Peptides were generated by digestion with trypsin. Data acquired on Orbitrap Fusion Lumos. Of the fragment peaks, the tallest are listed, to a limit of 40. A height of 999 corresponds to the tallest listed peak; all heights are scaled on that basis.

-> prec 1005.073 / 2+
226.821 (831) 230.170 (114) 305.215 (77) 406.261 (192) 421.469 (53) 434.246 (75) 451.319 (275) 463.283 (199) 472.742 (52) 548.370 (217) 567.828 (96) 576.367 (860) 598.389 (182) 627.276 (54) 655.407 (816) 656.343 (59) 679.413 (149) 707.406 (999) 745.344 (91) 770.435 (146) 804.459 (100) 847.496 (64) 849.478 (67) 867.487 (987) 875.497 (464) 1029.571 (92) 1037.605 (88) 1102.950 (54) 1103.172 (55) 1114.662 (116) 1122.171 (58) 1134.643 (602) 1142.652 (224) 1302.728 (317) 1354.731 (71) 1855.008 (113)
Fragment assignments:
y1 +K(tmtpro)	451.319
y2 +F	598.389
y3 +G	655.407
y4 +N(deam)	770.435
y5 +P	867.487
y8 +PGL	1134.643
y8^2	567.828
y10 +PA	1302.728
b1 +(tmtpro)-T	406.261
b2 +G	463.283
b3 +L	576.367
b4 +M	707.406
b5 +P	804.459
b6 +A	875.497
b8 +PG	1029.571
b9 +L	1142.652
b11 +PN(deam)	1354.731
a3	548.370
a4	679.413
a6	847.496
a9	1114.662
intact tag	305.215
Sequence: (tmtpro)-TGLMPAPGLPN(deam)GFK(tmtpro)
Confidence in the match: secure, 99%
Modified residues: a TMTpro tag on the N-terminus, deamidation on N11 and a TMTpro tag on K14
Theoretical neutral mass: 2008.1313 Da
Taxon: Bdellovibrio bacteriovorus
Measured neutral mass: 2008.131 Da